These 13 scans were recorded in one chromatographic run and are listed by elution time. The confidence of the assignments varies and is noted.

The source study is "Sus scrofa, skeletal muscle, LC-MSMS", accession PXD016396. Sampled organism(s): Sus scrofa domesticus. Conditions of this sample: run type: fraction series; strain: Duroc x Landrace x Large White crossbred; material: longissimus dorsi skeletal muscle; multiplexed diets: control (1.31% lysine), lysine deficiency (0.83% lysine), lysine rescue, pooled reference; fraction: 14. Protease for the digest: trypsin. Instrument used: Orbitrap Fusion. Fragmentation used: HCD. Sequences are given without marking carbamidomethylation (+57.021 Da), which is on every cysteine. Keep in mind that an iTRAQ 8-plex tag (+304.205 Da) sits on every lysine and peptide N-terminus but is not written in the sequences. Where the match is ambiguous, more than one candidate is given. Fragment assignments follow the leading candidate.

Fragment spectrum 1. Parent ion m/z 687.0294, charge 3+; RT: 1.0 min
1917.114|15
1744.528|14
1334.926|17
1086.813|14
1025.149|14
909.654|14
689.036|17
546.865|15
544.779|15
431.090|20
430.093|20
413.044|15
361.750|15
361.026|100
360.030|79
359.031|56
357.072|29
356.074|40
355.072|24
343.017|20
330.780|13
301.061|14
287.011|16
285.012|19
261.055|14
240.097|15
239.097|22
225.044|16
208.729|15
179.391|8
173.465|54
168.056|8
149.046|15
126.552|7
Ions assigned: no assignments
ID: unknown

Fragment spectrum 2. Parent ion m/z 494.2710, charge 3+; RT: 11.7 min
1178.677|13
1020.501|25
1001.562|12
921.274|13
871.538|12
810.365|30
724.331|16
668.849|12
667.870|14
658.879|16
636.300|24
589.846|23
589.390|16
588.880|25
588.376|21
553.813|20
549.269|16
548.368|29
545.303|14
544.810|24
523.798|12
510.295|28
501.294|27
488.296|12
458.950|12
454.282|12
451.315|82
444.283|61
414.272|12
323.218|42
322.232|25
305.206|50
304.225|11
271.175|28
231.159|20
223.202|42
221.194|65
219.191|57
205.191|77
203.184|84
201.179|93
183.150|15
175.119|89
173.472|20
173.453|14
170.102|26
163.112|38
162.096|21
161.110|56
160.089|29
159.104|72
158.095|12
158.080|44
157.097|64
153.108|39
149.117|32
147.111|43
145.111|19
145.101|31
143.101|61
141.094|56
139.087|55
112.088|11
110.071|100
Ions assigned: 112.088 -> Imm-R-NH3 | 158.095 -> y1-NH3+ | 175.119 -> y1+ | 231.159 -> b1++ | 271.175 -> b2-NH3++ | 501.294 -> b7-H2O++ | 510.295 -> b7++ | 544.810 -> b8-H2O++ | 545.303 -> b8-NH3++ | 549.269 -> y5+ | 553.813 -> b8++ | 636.300 -> y6+ | 810.365 -> y8+ | 1001.562 -> b7-H2O+ | 1020.501 -> y10+
ID: RPLSSSSSAER
Certainty: very likely, 90%
Modified residues: only the fixed ones; Monoisotopic mass: 1479.7948 Da; Bond coverage: 7 of 10; Order not fixed by the main ion series: P2-L3, A9-E10

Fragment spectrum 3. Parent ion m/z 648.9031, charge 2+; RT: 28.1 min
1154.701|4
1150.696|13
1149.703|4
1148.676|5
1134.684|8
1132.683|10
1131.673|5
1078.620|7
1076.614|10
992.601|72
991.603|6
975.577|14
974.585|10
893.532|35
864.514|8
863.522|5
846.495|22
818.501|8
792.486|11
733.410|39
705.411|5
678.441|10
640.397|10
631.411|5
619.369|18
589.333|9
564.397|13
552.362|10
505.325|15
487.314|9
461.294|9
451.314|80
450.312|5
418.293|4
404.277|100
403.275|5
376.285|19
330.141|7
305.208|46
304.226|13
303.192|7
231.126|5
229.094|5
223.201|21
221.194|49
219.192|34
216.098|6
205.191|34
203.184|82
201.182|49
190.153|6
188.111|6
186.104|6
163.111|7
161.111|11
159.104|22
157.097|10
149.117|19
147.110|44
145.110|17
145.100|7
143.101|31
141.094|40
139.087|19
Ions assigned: no assignments
ID: no peptide assigned

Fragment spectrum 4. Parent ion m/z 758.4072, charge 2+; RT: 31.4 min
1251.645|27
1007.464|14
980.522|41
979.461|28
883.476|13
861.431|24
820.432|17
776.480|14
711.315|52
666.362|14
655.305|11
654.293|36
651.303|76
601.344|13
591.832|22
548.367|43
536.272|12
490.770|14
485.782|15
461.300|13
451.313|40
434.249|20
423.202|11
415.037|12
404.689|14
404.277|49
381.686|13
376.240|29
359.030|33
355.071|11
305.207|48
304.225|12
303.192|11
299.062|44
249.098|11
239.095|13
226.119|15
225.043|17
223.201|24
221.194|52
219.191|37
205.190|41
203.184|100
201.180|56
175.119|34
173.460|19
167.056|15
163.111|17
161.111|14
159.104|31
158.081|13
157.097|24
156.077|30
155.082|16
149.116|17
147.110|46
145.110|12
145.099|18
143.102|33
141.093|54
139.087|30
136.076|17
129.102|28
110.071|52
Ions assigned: no assignments
ID: unknown

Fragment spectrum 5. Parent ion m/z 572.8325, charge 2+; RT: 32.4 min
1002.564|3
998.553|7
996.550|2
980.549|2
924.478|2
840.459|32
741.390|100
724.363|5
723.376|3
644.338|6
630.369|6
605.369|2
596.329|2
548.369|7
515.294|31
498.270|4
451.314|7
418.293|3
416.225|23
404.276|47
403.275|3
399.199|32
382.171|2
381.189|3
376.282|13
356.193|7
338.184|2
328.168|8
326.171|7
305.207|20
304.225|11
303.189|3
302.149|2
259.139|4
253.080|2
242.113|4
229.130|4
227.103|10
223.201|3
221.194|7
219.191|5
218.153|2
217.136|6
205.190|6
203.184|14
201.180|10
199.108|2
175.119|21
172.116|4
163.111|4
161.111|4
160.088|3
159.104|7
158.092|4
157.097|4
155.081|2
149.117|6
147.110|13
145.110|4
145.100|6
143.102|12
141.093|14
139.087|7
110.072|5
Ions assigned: 155.081 -> PG internal | 158.092 -> y1-NH3+ | 175.119 -> y1+ | 199.108 -> PE-CO internal | 227.103 -> PE internal | 242.113 -> PGS internal | 302.149 -> y3-NH3+ | 326.171 -> PEV internal | 399.199 -> y4-NH3+ | 416.225 -> y4+ | 498.270 -> y5-NH3+ | 515.294 -> y5+ | 644.338 -> y6+ | 723.376 -> y7-H2O+ | 724.363 -> y7-NH3+ | 741.390 -> y7+
ID: VPEVPGSR
Certainty: very likely, 95%
Modified residues: only the fixed ones; Monoisotopic mass: 1143.6555 Da; Bond coverage: 5 of 7; Order not fixed by the main ion series: P5-S7

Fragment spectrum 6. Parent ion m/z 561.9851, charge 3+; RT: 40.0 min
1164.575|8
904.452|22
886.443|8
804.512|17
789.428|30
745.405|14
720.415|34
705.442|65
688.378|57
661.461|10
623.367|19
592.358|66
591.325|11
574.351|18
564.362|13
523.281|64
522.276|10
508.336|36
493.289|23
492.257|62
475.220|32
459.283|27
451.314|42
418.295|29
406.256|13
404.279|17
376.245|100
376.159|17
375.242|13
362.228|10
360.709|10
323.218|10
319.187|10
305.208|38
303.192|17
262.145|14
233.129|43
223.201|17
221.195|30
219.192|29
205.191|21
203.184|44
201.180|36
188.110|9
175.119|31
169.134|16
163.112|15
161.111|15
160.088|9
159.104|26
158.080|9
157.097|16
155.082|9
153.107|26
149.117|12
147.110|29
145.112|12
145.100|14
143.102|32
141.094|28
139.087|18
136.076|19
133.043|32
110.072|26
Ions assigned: no assignments
ID: unassigned

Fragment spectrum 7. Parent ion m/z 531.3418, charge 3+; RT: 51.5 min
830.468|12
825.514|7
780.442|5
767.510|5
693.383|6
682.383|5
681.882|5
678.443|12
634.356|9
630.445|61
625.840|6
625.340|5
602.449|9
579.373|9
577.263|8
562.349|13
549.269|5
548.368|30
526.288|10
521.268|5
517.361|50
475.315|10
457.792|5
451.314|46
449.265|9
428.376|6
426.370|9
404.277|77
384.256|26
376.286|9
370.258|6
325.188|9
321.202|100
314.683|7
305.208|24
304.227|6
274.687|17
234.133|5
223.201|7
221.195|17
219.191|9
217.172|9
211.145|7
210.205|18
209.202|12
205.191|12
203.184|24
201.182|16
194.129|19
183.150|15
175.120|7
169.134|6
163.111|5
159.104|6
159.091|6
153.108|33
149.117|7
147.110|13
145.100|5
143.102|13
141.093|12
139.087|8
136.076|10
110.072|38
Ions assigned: 110.072 -> Imm-H | 376.286 -> a1+ | 384.256 -> b4++ | 404.277 -> b1+ | 451.314 -> y1+ | 457.792 -> b5++ | 517.361 -> b2+ | 562.349 -> y2-NH3+ | 579.373 -> y2+ | 602.449 -> a3+ | 630.445 -> b3+ | 678.443 -> y3+ | 767.510 -> b4+ | 825.514 -> y4+
ID: VLLHFVQK
Certainty: very likely, 95%
Modified residues: only the fixed ones; Monoisotopic mass: 1591.0071 Da; Bond coverage: 7 of 7; Order not fixed by the main ion series: none

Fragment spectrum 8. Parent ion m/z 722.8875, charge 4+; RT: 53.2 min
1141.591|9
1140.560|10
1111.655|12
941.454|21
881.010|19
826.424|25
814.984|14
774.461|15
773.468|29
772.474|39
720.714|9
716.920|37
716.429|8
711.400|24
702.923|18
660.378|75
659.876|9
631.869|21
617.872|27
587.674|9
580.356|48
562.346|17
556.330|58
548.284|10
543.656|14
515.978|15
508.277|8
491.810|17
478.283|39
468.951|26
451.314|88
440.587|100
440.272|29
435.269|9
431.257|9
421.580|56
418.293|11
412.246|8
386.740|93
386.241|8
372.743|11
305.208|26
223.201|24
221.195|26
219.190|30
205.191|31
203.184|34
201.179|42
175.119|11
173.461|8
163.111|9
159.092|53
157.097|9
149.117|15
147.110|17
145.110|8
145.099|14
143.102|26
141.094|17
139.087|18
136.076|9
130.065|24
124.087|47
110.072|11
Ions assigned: no assignments
ID: not identified

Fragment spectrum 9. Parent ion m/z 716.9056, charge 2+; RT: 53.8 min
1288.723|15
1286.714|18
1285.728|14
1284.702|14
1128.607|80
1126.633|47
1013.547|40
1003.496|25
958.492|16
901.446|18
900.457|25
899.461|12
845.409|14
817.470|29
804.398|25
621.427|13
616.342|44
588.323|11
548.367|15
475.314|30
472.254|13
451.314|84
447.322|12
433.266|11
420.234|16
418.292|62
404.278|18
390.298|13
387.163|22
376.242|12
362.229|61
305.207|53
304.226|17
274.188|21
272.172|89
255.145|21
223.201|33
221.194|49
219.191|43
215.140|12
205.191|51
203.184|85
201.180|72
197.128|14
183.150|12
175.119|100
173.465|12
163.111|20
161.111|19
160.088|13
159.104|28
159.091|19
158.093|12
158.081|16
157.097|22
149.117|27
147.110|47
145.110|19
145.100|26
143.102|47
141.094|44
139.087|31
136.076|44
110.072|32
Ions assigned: 158.093 -> y1-NH3+ | 175.119 -> y1+ | 362.229 -> b1+ | 387.163 -> y3-NH3+ | 447.322 -> a2+ | 475.314 -> b2+ | 616.342 -> y5+ | 817.470 -> b5+ | 845.409 -> y7+ | 958.492 -> y8+ | 1126.633 -> b8-NH3+
ID: GIINDVINDR
Certainty: likely, 80%

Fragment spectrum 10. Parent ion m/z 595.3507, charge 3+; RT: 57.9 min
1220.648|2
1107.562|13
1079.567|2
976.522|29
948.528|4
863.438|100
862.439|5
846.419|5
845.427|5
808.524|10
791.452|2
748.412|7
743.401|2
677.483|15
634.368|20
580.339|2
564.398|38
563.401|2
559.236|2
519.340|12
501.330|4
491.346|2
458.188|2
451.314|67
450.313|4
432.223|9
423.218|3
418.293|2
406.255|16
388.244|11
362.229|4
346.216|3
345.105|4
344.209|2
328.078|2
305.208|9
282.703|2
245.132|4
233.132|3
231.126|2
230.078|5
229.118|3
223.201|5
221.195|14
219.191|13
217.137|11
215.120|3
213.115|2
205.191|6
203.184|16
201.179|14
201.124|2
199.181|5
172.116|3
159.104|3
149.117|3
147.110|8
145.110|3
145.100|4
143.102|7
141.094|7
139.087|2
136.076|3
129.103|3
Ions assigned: 217.137 -> ML-CO internal | 245.132 -> ML internal | 282.703 -> y2++ | 305.208 -> cleaved tag | 423.218 -> b4-H2O++ | 432.223 -> b4++ | 451.314 -> y1+ | 564.398 -> y2+ | 677.483 -> y3+ | 845.427 -> b4-H2O+ | 846.419 -> b4-NH3+ | 863.438 -> b4+ | 1079.567 -> a6+ | 1107.562 -> b6+ | 1220.648 -> b7+
ID: QRCNMLIIK
Certainty: toss-up, 45%
Close rivals: QRCNLMIIK - long shot, 5%

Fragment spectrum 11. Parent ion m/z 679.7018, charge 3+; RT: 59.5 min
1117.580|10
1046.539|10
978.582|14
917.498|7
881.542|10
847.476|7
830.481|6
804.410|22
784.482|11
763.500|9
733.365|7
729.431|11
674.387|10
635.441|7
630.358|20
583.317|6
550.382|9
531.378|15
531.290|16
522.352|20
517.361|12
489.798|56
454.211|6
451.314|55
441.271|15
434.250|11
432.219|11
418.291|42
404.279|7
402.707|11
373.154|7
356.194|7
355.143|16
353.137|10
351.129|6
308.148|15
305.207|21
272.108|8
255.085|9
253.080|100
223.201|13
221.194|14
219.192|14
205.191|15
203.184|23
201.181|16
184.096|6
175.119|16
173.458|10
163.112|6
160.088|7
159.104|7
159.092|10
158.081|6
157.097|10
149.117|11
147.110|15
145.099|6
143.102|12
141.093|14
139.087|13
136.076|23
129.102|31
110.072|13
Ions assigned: 175.119 -> y1+ | 418.291 -> b1+ | 432.219 -> y4+ | 531.290 -> y5+ | 531.378 -> b2+ | 630.358 -> y6+ | 729.431 -> y7+
ID: LLFSADNNEVVVGAER
Certainty: very likely, 85%
Modified residues: only the fixed ones; Monoisotopic mass: 2036.0845 Da; Bond coverage: 7 of 15; Order not fixed by the main ion series: F3-E9, G13-E15

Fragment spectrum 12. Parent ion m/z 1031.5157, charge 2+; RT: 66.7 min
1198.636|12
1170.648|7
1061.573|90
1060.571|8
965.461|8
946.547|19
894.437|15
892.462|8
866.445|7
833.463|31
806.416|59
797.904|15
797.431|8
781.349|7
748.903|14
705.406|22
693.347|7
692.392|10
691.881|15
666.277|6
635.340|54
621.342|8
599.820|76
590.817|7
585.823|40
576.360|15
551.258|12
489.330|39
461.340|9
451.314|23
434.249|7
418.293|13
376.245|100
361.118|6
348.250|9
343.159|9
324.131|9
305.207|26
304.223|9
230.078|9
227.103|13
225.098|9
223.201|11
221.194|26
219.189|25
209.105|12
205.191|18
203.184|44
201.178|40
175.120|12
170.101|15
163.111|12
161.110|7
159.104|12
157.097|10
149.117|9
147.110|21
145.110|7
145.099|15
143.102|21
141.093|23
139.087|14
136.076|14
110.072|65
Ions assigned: 110.072 -> Imm-H | 230.078 -> ND internal | 324.131 -> DHA internal | 343.159 -> LND internal | 348.250 -> a1+ | 361.118 -> NDM internal | 376.245 -> b1+ | 461.340 -> a2+ | 489.330 -> b2+ | 576.360 -> b3+ | 590.817 -> b8-H2O++ | 599.820 -> b8++ | 635.340 -> b9++ | 691.881 -> b10++ | 748.903 -> b11++ | 797.904 -> b12-NH3++ | 806.416 -> b12++ | 833.463 -> b5+ | 946.547 -> b6+ | 1061.573 -> b7+ | 1198.636 -> b8+
ID: AISQELDHALNDMTSL
Certainty: very likely, 85%
Modified residues: only the fixed ones; Monoisotopic mass: 2061.0355 Da; Bond coverage: 11 of 15; Protein match: Tropomyosin 4 (TPM4, A0A8D0JVZ6); Residues: 305-320; Order not fixed by the main ion series: Q4-E5, M13-L16

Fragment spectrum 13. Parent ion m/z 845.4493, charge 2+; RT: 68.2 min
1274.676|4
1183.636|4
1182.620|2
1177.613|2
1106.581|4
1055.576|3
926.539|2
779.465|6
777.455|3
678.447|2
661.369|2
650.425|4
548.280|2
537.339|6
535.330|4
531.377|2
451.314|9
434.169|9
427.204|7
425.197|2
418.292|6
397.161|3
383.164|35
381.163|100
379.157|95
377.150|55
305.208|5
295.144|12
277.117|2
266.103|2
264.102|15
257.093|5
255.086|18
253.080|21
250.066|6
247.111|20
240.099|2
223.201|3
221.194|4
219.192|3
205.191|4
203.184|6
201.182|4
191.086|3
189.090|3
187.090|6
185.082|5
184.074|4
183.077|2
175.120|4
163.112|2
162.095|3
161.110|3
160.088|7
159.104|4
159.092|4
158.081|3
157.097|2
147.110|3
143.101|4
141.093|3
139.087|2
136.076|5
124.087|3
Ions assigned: no assignments
ID: not identified